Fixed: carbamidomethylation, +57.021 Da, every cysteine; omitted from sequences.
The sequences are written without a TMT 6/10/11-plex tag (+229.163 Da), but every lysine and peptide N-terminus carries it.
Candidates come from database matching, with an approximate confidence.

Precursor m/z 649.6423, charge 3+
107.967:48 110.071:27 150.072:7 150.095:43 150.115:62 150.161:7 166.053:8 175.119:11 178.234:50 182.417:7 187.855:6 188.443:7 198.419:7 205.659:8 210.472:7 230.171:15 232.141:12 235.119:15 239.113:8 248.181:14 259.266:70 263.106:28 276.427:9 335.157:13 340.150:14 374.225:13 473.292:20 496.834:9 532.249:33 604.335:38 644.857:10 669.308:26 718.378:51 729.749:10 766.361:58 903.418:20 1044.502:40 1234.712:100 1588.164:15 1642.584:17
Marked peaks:
* 175.119 = y1 +R
* 232.141 = y2 +G
* 532.249 = y6
* 669.308 = y7 +H
* 335.157 = y7(2+)
* 766.361 = y8 +P
* 903.418 = y9 +H
* 374.225 = b2 +GS
* 473.292 = b3 +V
* 604.335 = b4 +M
* 718.378 = b5 +N
* 1044.502 = b8 +PND
* 110.071 = imm(H)
* 230.171 = tag ion
Proposed peptide: GSVMNPNDHPHGGGEGR - 0.99
Modifications: only the fixed ones
Precursor error: +1.8 ppm
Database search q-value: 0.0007
Taxon: Bacillus subtilis
Precursor neutral mass: 1945.905 Da

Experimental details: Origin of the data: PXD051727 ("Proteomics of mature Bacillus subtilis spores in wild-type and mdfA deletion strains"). The sample was sourced from Bacillus subtilis PY79. Conditions of this sample: strain: PY79; material: mature spores; extract: high pH reversed-phase peptide fraction; fraction: 5. The proteins underwent trypsin digestion. Spectra were acquired on Orbitrap Fusion.